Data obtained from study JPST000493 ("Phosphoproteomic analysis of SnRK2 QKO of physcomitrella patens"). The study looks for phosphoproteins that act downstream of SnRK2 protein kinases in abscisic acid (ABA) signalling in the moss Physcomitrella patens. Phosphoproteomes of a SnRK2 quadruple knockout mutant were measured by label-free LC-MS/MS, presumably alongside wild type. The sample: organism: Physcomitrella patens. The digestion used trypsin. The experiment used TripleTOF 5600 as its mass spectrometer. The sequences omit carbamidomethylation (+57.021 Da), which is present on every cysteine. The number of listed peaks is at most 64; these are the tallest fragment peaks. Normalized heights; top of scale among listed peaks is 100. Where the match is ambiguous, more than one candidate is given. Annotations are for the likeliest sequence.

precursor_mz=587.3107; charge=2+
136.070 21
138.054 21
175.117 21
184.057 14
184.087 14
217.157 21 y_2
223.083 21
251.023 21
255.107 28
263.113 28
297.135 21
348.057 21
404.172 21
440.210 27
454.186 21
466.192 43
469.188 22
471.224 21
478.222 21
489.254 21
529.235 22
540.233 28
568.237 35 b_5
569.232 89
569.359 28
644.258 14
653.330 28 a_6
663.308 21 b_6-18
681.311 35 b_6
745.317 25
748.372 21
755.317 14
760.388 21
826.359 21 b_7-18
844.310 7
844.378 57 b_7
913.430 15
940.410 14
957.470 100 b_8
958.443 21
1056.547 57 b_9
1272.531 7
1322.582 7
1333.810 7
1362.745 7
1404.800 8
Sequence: VTDDHIYLVV (0.98)
Mass error: -0.8 ppm | Explained intensity: 32% | Backbone bonds with an ion: 5 of 9 | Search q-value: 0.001 | Measured neutral mass: 1172.607 Da | Peptide ends: one end was not made by the enzyme